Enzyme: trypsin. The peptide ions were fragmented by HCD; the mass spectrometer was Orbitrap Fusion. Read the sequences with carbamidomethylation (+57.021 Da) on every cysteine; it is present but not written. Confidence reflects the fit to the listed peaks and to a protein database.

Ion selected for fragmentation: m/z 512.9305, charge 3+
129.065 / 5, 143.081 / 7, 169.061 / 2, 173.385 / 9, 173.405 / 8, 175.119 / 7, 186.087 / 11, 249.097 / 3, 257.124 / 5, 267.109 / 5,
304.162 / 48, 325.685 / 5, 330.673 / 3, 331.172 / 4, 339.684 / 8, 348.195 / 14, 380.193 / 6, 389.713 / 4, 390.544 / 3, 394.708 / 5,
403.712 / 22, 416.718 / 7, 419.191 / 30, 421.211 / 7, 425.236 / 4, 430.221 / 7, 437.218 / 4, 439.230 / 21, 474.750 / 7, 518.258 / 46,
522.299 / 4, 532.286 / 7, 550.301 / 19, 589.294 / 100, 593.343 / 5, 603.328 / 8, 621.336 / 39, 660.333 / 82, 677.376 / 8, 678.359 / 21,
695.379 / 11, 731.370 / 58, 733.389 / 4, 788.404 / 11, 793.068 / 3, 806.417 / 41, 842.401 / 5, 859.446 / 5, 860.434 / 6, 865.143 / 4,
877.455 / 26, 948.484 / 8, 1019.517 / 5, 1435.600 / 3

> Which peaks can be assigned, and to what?
y5+ (589.294), y6+ (660.333), y7+ (731.370), y2+ (304.162), y4+ (518.258), b8+ (806.417), b6+ (621.336), y3+ (419.191), b9+ (877.455), b8++ (403.712), b9++ (439.230), b7+ (678.359), b5+ (550.301), b8-H2O+ (788.404), GQ internal (186.087), b6-H2O+ (603.328), b10+ (948.484), b7++ (339.684), y1+ (175.119), y8-H2O++ (421.211), b10++ (474.750), y8++ (430.221), b5-H2O+ (532.286), AA internal (143.081), b9-NH3+ (860.434), b3+ (380.193), AGQ internal (257.124), b8-H2O++ (394.708), b2+ (267.109), AG internal (129.065), y8-NH3+ (842.401), a6+ (593.343), b9-H2O+ (859.446), b4+ (437.218), y6++ (330.673), b2-H2O+ (249.097)

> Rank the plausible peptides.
{"EHLGLAGQAAAVDER": 0.99}

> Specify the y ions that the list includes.
y1, y2, y3, y4, y5, y6, y7 and y8.

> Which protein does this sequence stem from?
Daunorubicin/doxorubicin resistance ATP-binding protein DrrA (drrA1, A0A0D8FWB1), residues 78 to 92.